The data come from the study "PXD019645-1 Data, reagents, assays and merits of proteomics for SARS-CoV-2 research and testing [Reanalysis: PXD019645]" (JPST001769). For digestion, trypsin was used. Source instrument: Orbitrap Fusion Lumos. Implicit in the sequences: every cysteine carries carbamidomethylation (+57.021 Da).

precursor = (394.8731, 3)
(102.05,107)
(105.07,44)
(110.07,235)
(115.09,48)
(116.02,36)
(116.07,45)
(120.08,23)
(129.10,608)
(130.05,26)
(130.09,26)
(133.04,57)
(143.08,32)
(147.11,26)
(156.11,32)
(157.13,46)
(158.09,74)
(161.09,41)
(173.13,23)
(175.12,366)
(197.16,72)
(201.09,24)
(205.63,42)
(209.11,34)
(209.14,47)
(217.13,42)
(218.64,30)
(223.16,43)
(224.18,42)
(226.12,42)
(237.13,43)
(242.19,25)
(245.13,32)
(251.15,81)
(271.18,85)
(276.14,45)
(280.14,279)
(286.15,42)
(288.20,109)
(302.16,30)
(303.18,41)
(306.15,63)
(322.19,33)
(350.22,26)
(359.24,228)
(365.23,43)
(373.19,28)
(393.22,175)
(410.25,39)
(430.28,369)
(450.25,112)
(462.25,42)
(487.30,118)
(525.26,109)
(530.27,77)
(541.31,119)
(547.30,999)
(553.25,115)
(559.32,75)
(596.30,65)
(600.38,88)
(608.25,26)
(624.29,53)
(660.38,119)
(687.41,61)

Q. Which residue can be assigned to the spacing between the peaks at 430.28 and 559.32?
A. Delta = 129.04; match: glutamate (E) (residue mass 129.04).

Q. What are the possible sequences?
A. AAHLCAEAALR
Reliability: firm

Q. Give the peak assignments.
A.
430.28,y4
175.12,y1
280.14,b3
110.07,imm. H
359.24,y3
393.22,b4
541.31,y5-18
553.25,b5
288.20,y2
525.26,a5
102.05,imm. E
271.18,y2-17
559.32,y5
158.09,y1-17
596.30,a6
133.04,imm. C(cam)
624.29,b6
115.09,a2
365.23,a4
322.19,internal AHL
143.08,b2

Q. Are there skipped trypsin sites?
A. No missed sites.

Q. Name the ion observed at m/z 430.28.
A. m/z 430.28 is y4: the last 4 residues (AALR), charge 1+.

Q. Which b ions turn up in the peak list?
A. b2, b3, b4, b5 and b6.